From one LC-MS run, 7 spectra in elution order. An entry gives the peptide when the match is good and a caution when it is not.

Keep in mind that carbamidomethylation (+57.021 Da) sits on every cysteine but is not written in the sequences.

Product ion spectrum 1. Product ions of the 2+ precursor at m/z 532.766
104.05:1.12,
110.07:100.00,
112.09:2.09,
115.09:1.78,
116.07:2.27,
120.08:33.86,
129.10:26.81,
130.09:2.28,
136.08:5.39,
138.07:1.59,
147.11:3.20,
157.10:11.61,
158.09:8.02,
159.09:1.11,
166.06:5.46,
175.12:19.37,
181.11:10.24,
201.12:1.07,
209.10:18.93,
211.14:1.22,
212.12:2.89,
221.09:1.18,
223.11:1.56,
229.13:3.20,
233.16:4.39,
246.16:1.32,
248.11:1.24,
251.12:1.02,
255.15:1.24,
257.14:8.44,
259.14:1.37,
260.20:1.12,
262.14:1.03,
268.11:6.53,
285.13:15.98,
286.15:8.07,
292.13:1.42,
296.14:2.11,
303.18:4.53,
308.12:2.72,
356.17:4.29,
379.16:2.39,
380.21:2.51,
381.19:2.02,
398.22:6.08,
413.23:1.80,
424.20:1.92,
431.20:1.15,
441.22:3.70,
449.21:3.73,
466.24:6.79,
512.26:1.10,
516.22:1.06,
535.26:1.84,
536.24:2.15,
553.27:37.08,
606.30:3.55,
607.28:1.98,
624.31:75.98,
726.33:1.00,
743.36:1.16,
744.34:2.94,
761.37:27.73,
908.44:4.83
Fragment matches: 175.12 y1, 246.16 y2, 303.18 y3, 466.24 y4, 553.27 y5, 624.31 y6, 761.37 y7, 381.19 y7++, 908.44 y8, 157.10 b1, 441.22 b3, 512.26 b4, 158.09 y1-NH3, 229.13 y2-NH3, 449.21 y4-NH3, 535.26 y5-H2O, 536.24 y5-NH3, 606.30 y6-H2O, 607.28 y6-NH3, 743.36 y7-H2O, 744.34 b6-H2O, 129.10 a1, 413.23 a3, 181.11 int. HA-CO, 209.10 int. HA, 221.09 int. YG, 257.14 int. FH-CO, 285.13 int. FH, 292.13 int. YGA, 296.14 int. HAS, 308.12 int. SYG, 356.17 int. FHA, 379.16 int. ASYG, 110.07 immonium H, 112.09 immonium R-NH3, 120.08 immonium F, 136.08 immonium Y
Call: (carb)-LFHASYGAR
Est. probability: 0.99
Alternative assignments: none
PTMs: carbamylation on the N-terminus | Formula: C48H69N15O13 | Calculated monoisotopic mass: 1063.5199 Da | Neutral mass: 1063.517 Da

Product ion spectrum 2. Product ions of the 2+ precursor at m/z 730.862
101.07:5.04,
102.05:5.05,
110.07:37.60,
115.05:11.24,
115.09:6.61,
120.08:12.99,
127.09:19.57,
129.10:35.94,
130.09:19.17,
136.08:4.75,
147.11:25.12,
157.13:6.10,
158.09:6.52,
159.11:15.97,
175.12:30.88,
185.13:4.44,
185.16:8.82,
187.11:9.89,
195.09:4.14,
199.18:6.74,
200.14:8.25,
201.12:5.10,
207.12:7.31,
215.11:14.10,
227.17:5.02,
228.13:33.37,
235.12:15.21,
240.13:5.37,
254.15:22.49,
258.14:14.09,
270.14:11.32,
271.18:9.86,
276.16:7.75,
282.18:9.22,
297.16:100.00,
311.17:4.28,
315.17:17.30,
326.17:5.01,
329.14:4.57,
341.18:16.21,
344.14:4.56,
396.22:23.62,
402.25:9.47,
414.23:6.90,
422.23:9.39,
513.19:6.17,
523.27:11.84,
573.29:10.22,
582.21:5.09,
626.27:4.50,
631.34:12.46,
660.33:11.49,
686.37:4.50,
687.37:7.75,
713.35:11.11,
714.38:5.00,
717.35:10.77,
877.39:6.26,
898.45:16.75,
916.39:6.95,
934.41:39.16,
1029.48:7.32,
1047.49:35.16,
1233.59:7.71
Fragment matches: 147.11 y1, 422.23 y4, 523.27 y5, 660.33 y6, 717.35 y7, 877.39 y8, 934.41 y9, 1047.49 y10, 1233.59 y12, 115.05 b1, 228.13 b2, 315.17 b3, 414.23 b4, 129.10 y1-H2O, 130.09 y1-NH3, 916.39 y9-H2O, 1029.48 y10-H2O, 297.16 b3-H2O, 396.22 b4-H2O, 200.14 a2, 159.11 int. SV-CO, 187.11 int. SV, 195.09 int. GH, 201.12 int. LS, 110.07 immonium H
Call: (carb)-ALSVLGCGHTSSTK
Est. probability: 0.99
Alternative assignments: none
PTMs: carbamylation on the N-terminus | Formula: C59H101N19O22S | Calculated monoisotopic mass: 1459.7089 Da | Neutral mass: 1459.709 Da

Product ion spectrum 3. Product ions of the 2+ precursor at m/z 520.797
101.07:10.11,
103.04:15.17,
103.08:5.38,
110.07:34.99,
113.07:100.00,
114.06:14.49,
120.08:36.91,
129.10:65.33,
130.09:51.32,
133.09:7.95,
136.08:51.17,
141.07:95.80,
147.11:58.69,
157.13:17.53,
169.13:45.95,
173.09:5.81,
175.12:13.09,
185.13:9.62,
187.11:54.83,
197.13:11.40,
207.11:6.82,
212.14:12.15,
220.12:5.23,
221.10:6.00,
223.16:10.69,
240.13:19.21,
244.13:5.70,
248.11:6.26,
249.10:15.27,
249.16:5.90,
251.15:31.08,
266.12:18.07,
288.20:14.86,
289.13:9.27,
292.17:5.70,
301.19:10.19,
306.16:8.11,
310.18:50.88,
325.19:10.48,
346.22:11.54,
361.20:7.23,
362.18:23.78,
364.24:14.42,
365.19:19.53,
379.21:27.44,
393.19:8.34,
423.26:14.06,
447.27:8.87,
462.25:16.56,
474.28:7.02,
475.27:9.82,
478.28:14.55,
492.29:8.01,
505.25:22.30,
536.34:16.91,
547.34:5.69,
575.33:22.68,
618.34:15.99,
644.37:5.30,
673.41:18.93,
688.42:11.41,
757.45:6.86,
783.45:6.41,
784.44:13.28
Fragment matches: 147.11 y1, 310.18 y2, 423.26 y3, 536.34 y4, 673.41 y5, 141.07 b1, 240.13 b2, 505.25 b4, 618.34 b5, 129.10 y1-H2O, 130.09 y1-NH3, 292.17 y2-H2O, 784.44 y6-NH3, 113.07 a1, 212.14 a2, 223.16 int. HL-CO, 251.15 int. HL, 266.12 int. QH, 364.24 int. HLI, 365.19 int. VQH, 379.21 int. QHL, 478.28 int. VQHL, 492.29 int. QHLI, 101.07 immonium Q, 110.07 immonium H, 136.08 immonium Y
Call: (carb)-PVQHLIYK
Est. probability: 0.99
Alternative assignments: none
PTMs: carbamylation on the N-terminus | Formula: C49H77N13O12 | Calculated monoisotopic mass: 1039.5815 Da | Neutral mass: 1039.579 Da

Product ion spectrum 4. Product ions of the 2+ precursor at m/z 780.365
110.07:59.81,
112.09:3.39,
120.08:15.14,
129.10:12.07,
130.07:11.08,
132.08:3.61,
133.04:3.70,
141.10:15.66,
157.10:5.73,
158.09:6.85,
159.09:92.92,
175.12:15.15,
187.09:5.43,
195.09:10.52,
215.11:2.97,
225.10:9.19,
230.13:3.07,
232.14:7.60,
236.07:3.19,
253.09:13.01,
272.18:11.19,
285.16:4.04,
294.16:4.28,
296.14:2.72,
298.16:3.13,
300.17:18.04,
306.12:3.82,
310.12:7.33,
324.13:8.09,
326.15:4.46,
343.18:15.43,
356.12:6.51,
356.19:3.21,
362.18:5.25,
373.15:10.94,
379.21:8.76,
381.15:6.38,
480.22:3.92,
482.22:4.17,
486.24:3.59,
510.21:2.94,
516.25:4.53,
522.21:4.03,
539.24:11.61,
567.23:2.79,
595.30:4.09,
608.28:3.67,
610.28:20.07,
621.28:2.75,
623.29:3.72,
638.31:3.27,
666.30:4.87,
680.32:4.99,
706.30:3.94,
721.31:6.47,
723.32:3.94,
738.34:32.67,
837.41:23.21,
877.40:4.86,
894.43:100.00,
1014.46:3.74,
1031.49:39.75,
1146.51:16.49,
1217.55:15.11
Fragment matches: 175.12 y1, 232.14 y2, 379.21 y3, 539.24 y4, 610.28 y5, 738.34 y6, 837.41 y7, 894.43 y8, 1031.49 y9, 516.25 y9++, 1146.51 y10, 1217.55 y11, 157.10 b1, 343.18 b2, 666.30 b5, 723.32 b6, 158.09 y1-NH3, 215.11 y2-NH3, 362.18 y3-NH3, 522.21 y4-NH3, 721.31 y6-NH3, 877.40 y8-NH3, 1014.46 y9-NH3, 129.10 a1, 638.31 a5, 195.09 int. HG, 225.10 int. DH-CO, 253.09 int. DH, 285.16 int. GVQ, 294.16 int. HGV, 310.12 int. DHG, 324.13 int. ADH, 356.19 int. GVQA, 373.15 int. WAD, 381.15 int. ADHG, 510.21 int. WADH, 110.07 immonium H, 112.09 immonium R-NH3, 120.08 immonium F, 133.04 immonium C(cam), 159.09 immonium W
Call: (carb)-LWADHGVQACFGR
Est. probability: 0.99
Alternative assignments: none
PTMs: carbamylation on the N-terminus | Formula: C68H98N22O19S | Calculated monoisotopic mass: 1558.7099 Da | Neutral mass: 1558.715 Da

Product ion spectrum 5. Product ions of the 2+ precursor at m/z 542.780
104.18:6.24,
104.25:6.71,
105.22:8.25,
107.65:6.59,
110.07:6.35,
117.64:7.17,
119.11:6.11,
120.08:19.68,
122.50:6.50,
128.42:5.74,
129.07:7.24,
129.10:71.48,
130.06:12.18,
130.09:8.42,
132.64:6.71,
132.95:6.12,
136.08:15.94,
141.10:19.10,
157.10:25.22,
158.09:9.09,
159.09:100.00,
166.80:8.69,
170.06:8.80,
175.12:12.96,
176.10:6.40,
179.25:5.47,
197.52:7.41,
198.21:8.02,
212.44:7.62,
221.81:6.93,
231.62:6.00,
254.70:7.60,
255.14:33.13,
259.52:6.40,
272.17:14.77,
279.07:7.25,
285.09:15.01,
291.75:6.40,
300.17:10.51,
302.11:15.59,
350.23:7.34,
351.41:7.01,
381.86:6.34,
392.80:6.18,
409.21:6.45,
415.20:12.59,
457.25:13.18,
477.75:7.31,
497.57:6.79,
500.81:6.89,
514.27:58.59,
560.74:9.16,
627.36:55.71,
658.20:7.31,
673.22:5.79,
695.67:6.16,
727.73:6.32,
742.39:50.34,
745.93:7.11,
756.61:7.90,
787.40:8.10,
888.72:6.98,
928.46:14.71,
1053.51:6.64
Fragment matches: 175.12 y1, 272.17 y2, 457.25 y4, 514.27 y5, 627.36 y6, 742.39 y7, 928.46 y8, 157.10 b1, 158.09 y1-NH3, 255.14 y2-NH3, 129.10 a1, 302.11 int. WD, 415.20 int. WDI, 159.09 immonium W
Call: (carb)-LWDIGGQPR
Est. probability: 0.50
Alternative assignments: (carb)-IWDIGGQPR, 0.50
The sequence fits with Ile and with Leu.
Neutral mass: 1083.545 Da

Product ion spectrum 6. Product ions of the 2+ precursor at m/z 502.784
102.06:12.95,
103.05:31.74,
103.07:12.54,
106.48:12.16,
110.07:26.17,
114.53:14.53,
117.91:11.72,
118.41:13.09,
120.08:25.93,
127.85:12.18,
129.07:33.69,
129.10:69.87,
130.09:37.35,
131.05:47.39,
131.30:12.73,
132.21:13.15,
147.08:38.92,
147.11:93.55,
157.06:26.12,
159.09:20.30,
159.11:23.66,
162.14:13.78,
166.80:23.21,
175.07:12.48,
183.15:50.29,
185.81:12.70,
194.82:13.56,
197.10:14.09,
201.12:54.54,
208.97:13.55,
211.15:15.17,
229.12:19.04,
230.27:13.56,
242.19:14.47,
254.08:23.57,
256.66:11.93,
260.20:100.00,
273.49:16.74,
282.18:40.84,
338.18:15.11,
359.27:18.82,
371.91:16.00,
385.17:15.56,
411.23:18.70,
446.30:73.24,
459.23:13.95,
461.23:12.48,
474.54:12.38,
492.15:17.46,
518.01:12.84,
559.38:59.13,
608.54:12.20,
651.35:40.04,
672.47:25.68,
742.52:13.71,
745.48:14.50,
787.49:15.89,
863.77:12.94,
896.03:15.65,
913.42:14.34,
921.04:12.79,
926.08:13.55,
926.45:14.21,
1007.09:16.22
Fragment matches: 147.11 y1, 260.20 y2, 359.27 y3, 446.30 y4, 559.38 y5, 672.47 y6, 787.49 y7, 131.05 b1, 129.10 y1-H2O, 130.09 y1-NH3, 242.19 y2-H2O, 103.05 a1
Call: (carb)-SSDILSVLK
Est. probability: 0.99
Alternative assignments: none
PTMs: carbamylation on the N-terminus | Formula: C43H77N11O16 | Calculated monoisotopic mass: 1003.5550 Da | Neutral mass: 1003.553 Da

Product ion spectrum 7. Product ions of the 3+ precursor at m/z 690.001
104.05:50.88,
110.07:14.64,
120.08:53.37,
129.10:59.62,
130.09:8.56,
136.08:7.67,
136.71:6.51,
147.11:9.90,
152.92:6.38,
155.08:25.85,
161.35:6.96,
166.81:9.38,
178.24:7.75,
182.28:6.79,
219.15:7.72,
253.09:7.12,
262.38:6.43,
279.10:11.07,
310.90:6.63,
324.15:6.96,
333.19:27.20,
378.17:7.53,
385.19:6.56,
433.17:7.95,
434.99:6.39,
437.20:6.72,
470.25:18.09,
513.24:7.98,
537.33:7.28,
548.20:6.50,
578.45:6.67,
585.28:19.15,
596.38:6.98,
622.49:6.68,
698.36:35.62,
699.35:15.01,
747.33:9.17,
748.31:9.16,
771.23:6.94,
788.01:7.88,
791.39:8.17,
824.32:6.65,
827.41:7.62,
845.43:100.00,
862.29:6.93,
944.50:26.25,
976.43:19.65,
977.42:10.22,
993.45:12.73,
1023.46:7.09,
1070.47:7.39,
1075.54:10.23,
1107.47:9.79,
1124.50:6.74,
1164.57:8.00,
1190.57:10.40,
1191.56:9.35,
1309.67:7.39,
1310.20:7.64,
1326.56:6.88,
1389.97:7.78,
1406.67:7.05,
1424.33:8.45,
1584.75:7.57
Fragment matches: 147.11 y1, 333.19 y2, 470.25 y3, 585.28 y4, 698.36 y5, 845.43 y6, 944.50 y7, 1075.54 y8, 1190.57 y9, 993.45 b8, 1124.50 b9, 129.10 y1-H2O, 130.09 y1-NH3, 747.33 b6-H2O, 748.31 b6-NH3, 976.43 b8-NH3, 1107.47 b9-NH3, 253.09 int. DH, 279.10 int. YD, 324.15 int. HW, 513.24 int. FLDH, 104.05 immonium M, 110.07 immonium H, 120.08 immonium F, 136.08 immonium Y
Call: (carb)-KYDVDTLDMVFLDHWK
Est. probability: 0.99
Alternative assignments: none
PTMs: carbamylation on the N-terminus | Formula: C95H138N22O28S | Calculated monoisotopic mass: 2066.9772 Da | Neutral mass: 2066.981 Da

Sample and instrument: This sample is of Homo sapiens origin. Conditions of this sample: clinical group: histologically normal; time: adult; material: monocytes; extract: basic reversed-phase peptide fractionation; method: basic reversed-phase fractionation, LTQ Orbitrap Velos; fraction: 21. Proteolysis was carried out with trypsin. Fragmentation mode: HCD.